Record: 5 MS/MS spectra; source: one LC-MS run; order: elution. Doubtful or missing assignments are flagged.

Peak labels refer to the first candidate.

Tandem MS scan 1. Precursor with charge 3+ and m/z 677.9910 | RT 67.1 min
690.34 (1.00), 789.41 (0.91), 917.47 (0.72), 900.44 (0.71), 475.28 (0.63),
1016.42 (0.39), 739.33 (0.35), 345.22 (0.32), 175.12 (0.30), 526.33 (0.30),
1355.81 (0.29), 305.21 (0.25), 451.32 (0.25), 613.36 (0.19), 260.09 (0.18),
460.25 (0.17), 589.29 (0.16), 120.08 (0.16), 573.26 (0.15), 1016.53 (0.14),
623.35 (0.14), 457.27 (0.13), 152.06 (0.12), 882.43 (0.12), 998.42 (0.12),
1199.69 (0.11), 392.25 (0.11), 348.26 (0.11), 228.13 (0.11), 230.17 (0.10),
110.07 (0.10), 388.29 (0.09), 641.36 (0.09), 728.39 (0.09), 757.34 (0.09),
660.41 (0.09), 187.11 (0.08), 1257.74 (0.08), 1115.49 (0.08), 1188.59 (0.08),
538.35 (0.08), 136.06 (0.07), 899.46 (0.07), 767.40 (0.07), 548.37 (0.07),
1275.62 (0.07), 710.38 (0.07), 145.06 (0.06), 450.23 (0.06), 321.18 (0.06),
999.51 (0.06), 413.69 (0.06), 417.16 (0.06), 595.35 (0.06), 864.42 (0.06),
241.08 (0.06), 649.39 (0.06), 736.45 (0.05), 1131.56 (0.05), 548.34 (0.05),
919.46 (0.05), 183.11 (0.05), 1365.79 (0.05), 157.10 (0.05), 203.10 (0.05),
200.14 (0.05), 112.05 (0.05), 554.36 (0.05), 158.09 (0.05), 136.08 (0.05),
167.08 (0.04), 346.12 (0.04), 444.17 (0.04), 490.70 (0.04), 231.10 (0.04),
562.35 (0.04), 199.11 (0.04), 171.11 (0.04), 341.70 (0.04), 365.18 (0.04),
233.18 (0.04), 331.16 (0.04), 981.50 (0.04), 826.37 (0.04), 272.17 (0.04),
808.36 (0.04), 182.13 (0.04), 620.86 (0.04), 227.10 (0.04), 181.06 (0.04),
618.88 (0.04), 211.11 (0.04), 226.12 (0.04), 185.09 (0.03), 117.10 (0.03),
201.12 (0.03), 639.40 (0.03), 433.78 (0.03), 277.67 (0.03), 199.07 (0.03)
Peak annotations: 145.06: internal SG, 157.10: internal PS-CO, 158.09: y1-NH3, 167.08: internal PS-H2O, 171.11: internal AV, 175.12: y1, 183.11: internal VT-H2O, 185.09: internal PS, 200.14: internal VQ-CO, 201.12: internal VT, 203.10: internal TE-CO, 228.13: internal VQ, 231.10: internal TE, 260.09: internal SGD, 305.21: whole tag, 345.22: y3, 346.12: internal TED, 392.25: b1, 417.16: internal TEDA, 444.17: internal PSSGD, 450.23: y8-H2O++, 460.25: y4, 475.28: b2-H3PO4, 573.26: b2, 589.29: y5, 690.34: y6, 739.33: b4-H2O, 757.34: b4, 789.41: y7, 826.37: b5-H2O, 899.46: y8-H2O, 900.44: y8-NH3, 917.47: y8, 998.42: b7-H2O, 999.51: y9-NH3, 1016.42: b7, 1016.53: y9, 1115.49: b8, 1131.56: y10, 1188.59: y11, 1275.62: y12
Candidates:
* (tmtpro)-ST(ph)PSSGDVQVTEDAVR (98%)
Matched intensity: 64%

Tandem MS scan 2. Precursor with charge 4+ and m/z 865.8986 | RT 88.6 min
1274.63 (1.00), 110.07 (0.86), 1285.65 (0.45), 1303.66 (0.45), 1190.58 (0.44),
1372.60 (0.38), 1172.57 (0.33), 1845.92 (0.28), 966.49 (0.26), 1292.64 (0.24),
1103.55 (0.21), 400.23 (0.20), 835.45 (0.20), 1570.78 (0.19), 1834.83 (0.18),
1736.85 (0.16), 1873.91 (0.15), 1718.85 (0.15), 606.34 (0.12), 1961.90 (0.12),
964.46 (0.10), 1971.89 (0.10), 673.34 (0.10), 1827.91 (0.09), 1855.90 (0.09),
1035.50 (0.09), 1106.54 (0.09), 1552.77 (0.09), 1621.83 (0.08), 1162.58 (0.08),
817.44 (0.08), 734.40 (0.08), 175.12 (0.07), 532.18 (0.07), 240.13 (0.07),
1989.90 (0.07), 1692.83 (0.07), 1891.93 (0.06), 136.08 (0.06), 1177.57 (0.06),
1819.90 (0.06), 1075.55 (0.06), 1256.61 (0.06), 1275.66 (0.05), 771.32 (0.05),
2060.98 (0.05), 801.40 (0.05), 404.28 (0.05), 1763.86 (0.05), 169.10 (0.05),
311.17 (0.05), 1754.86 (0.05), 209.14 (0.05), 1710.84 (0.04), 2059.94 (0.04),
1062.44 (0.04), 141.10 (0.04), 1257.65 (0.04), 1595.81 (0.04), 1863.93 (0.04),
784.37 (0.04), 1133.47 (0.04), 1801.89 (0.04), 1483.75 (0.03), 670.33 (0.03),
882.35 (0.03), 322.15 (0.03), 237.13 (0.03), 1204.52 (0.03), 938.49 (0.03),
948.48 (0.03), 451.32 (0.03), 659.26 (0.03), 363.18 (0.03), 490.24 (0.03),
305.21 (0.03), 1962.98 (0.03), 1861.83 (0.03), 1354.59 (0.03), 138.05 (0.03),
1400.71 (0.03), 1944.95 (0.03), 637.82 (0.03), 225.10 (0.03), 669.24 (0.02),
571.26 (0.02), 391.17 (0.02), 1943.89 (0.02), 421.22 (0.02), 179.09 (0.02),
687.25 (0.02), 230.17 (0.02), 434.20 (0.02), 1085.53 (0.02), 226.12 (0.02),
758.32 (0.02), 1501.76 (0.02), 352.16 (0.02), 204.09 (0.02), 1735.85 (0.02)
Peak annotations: 110.07: immonium H, 136.08: immonium Y, 141.10: internal PA-CO, 169.10: internal PA, 175.12: y1, 209.14: internal HV-CO, 225.10: internal HS, 226.12: internal PQ, 237.13: internal HV, 240.13: internal PAA, 305.21: whole tag, 311.17: internal PAAA, 322.15: internal PSH, 400.23: y3, 404.28: b1, 421.22: internal PSHV, 434.20: internal AAYQ, 606.34: b3, 637.82: y12-H3PO4++, 673.34: y6-H3PO4, 687.25: internal PTS(ph)PSH, 734.40: b4, 771.32: y6, 801.40: y7-H3PO4, 817.44: b5-H2O, 835.45: b5, 882.35: y7-NH3, 938.49: a6, 948.48: b6-H2O, 964.46: y8-H3PO4, 966.49: b6, 1035.50: y9-H3PO4, 1062.44: y8, 1075.55: a7, 1085.53: b7-H2O, 1103.55: b7, 1106.54: y10-H3PO4, 1133.47: y9, 1162.58: a8, 1172.57: b8-H2O, 1177.57: y11-H3PO4, 1190.58: b8, 1204.52: y10, 1274.63: y12-H3PO4, 1275.66: a9, 1285.65: b9-H2O, 1303.66: b9, 1354.59: y12-H2O, 1372.60: y12, 1400.71: b10, 1483.75: b11-H2O, 1501.76: b11, 1570.78: b12-H3PO4, 1754.86: b14-H3PO4, 1834.83: b14-H2O, 1861.83: y17-H3PO4, 1891.93: b15-H3PO4, 1961.90: a15, 1971.89: b15-H2O, 1989.90: b15, 2059.94: y19-H3PO4
Candidates:
* (tmtpro)-VSDQTMHSIPTS(ph)PSHVPAAAYQGFS(ph)PQR (85%)
* (tmtpro)-VSDQTMHSIPTSPS(ph)HVPAAAYQGFS(ph)PQR (15%)
The fragments leave the site open.
Matched intensity: 76%

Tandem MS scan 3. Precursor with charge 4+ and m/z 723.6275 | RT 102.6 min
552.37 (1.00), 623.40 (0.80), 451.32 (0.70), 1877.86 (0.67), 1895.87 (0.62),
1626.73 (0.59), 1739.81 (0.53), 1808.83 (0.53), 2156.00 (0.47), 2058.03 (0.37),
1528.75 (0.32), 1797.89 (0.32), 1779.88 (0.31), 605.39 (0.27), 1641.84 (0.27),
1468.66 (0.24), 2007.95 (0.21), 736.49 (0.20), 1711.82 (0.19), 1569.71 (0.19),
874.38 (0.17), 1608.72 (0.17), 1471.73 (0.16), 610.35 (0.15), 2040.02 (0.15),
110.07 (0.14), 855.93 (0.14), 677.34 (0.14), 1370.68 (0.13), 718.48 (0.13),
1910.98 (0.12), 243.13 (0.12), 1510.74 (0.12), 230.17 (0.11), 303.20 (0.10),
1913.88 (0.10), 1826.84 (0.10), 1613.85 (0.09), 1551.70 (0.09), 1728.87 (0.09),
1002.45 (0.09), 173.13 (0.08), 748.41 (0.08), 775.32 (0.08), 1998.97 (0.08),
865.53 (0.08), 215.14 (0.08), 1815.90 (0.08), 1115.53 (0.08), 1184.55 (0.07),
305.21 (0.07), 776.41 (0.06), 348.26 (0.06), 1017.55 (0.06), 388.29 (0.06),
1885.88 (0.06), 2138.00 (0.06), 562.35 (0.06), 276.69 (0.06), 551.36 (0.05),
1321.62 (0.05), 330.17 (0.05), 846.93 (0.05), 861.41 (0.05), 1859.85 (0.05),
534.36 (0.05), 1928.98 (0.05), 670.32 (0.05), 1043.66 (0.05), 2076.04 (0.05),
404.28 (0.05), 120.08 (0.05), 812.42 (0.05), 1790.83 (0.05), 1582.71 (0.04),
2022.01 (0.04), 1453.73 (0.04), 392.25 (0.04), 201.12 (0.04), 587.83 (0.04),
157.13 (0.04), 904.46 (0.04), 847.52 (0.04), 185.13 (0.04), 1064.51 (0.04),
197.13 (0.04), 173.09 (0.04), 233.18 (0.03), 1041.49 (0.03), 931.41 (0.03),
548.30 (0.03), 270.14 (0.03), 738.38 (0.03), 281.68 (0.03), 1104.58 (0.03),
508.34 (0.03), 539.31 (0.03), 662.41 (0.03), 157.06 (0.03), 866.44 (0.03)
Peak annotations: 110.07: immonium H, 157.13: internal AL-CO, 173.09: internal AT, 173.13: internal LS-CO, 185.13: internal AL, 201.12: internal LS, 215.14: internal LE-CO, 243.13: internal LE, 276.69: y2++, 303.20: y3-H2O++, 305.21: whole tag, 330.17: internal SLE, 392.25: b1, 451.32: y1, 534.36: y2-H2O, 548.30: b3-H3PO4, 552.37: y2, 605.39: y3-H2O, 623.40: y3, 670.32: b10++, 677.34: b4-H3PO4, 718.48: y4-H2O, 736.49: y4, 775.32: b4, 776.41: b5-H3PO4, 847.52: y5-H2O, 861.41: b14-H2O++, 865.53: y5, 874.38: b5, 904.46: b7-H3PO4, 931.41: b6, 1002.45: b7, 1017.55: b8-H3PO4, 1104.58: b9-H3PO4, 1115.53: b8, 1184.55: b9-H2O, 1321.62: b10-H2O, 1370.68: b11-H3PO4, 1468.66: b11, 1471.73: b12-H3PO4, 1528.75: b13-H3PO4, 1551.70: b12-H2O, 1569.71: b12, 1608.72: b13-H2O, 1626.73: b13, 1641.84: b14-H3PO4, 1711.82: a14, 1728.87: b15-H3PO4, 1739.81: b14, 1808.83: b15-H2O, 1815.90: b16-H3PO4, 1826.84: b15, 1885.88: a16, 1895.87: b16-H2O, 1913.88: b16, 1928.98: b17-H3PO4, 2058.03: b18-H3PO4, 2138.00: b18-H2O, 2156.00: b18
Candidates:
* (tmtpro)-SSS(ph)EVGALSHETGLSSLEIATK(tmtpro) (50%)
* (tmtpro)-SS(ph)SEVGALSHETGLSSLEIATK(tmtpro) (45%)
The fragments leave the site open.

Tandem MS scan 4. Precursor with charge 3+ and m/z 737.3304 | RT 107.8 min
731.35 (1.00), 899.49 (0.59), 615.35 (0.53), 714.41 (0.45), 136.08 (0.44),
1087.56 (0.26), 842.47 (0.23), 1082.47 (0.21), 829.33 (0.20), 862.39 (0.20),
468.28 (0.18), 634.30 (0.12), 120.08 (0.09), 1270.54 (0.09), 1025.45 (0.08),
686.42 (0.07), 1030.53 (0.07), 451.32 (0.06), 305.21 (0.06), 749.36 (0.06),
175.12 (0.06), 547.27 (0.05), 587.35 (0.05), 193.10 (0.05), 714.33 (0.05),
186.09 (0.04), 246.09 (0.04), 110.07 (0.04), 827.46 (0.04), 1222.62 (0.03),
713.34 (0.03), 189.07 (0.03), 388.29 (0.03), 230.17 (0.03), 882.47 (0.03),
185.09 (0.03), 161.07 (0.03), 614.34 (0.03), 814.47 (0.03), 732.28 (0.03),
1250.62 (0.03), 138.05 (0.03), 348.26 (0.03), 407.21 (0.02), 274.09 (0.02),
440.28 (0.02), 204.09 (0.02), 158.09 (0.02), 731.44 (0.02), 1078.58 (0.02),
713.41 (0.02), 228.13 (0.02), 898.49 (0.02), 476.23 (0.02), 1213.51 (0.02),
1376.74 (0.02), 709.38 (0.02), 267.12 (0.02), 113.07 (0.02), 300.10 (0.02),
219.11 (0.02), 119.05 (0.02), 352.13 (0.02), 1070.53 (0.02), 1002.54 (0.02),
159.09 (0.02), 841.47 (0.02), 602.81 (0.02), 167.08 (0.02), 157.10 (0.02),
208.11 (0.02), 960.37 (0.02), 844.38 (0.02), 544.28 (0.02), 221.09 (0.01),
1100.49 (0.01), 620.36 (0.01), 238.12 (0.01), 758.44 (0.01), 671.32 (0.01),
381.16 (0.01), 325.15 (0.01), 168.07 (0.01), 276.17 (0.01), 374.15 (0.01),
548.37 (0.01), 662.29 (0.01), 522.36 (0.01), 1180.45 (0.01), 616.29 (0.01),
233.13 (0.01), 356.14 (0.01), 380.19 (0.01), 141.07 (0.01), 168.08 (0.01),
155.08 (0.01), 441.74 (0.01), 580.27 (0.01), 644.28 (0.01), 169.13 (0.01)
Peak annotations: 120.08: immonium F, 136.08: immonium Y, 157.10: internal PS-CO, 158.09: y1-NH3, 161.07: internal GM-CO, 167.08: internal PS-H2O, 175.12: y1, 185.09: internal PS, 186.09: internal QG, 189.07: internal GM, 193.10: internal GY-CO, 221.09: internal GY, 228.13: internal VQ, 246.09: internal GMG, 276.17: y2, 305.21: whole tag, 352.13: internal MGY, 374.15: internal QGMG, 407.21: y3, 440.28: a1, 468.28: b1, 476.23: y4-H3PO4, 547.27: y5-H3PO4, 587.35: a2, 615.35: b2, 634.30: y6-H3PO4, 686.42: a3, 714.41: b3, 731.35: y7-H3PO4, 732.28: y6, 814.47: a4, 829.33: y7, 842.47: b4, 862.39: y8-H3PO4, 882.47: b5-NH3, 899.49: b5, 960.37: y8, 1002.54: a6, 1025.45: y9-H3PO4, 1030.53: b6, 1070.53: b7-NH3, 1082.47: y10-H3PO4, 1087.56: b7, 1180.45: y10, 1213.51: y11-H3PO4, 1222.62: a8, 1250.62: b8, 1270.54: y12-H3PO4
Candidates:
* (tmtpro)-YFVQGMGYMPSAS(ph)MTR (95%)
Matched intensity: 84%

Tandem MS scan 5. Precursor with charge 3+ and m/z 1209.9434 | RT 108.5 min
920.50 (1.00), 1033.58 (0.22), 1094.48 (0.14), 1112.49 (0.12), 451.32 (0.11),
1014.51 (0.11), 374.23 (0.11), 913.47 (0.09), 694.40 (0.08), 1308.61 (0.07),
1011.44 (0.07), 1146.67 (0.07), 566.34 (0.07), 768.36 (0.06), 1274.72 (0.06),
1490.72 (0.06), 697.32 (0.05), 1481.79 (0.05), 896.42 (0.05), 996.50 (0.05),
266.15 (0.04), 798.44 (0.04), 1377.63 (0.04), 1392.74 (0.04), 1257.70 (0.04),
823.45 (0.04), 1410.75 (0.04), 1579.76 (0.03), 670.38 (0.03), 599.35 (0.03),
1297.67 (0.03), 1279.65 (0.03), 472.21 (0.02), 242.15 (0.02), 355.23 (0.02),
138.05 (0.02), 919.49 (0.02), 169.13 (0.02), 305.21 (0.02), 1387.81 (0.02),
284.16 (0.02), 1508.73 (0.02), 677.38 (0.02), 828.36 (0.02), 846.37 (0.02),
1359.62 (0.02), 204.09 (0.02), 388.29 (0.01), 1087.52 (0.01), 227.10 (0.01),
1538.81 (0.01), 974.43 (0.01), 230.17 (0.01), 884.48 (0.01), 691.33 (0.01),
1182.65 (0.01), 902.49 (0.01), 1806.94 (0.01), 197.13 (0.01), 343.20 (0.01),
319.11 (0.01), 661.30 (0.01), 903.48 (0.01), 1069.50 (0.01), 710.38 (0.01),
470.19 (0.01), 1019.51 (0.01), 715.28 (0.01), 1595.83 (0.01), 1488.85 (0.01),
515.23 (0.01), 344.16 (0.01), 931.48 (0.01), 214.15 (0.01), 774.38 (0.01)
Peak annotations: 169.13: internal PV-CO, 197.13: internal PV, 214.15: internal IQ-CO, 227.10: internal PE, 242.15: internal IQ, 266.15: internal PVS-H2O, 284.16: internal PVS, 305.21: whole tag, 319.11: internal TGC(cam), 343.20: internal TIQ, 344.16: internal GGQT, 355.23: internal IQL, 451.32: y1, 470.19: internal PEQD, 472.21: b1, 566.34: y2, 599.35: b3-H3PO4, 670.38: b4-H3PO4, 677.38: y3-NH3, 694.40: y3, 697.32: b3, 768.36: b4, 798.44: b5-H3PO4, 823.45: y4, 896.42: b5, 902.49: y5-H2O, 903.48: y5-NH3, 913.47: b6-H3PO4, 920.50: y5, 1011.44: b6, 1014.51: b7-H3PO4, 1033.58: y6, 1094.48: b7-H2O, 1112.49: b7, 1146.67: y7, 1257.70: y8-NH3, 1274.72: y8, 1297.67: b10-H3PO4, 1308.61: b9, 1377.63: b10-H2O, 1387.81: y9, 1410.75: b11-H3PO4, 1481.79: b12-H3PO4, 1488.85: y10, 1490.72: b11-H2O, 1508.73: b11, 1538.81: b13-H3PO4, 1579.76: b12, 1595.83: b14-H3PO4, 1806.94: y13
Candidates:
* (tmtpro)-S(ph)PQAQDTPVSIAGGQTGC(cam)TIQLLPEQDK(tmtpro) (99%)
Matched intensity: 86%

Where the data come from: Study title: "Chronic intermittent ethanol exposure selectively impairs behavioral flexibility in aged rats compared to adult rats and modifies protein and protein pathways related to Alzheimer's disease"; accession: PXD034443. The specimen is from Rattus norvegicus. Sample details: material: hippocampus; time: aged (70 weeks old at start); extract: phosphopeptide enrichment; tmt mix: ethanol gavage and water gavage rats; fraction: 11. The digest was prepared with trypsin. Instrument: Q Exactive HF.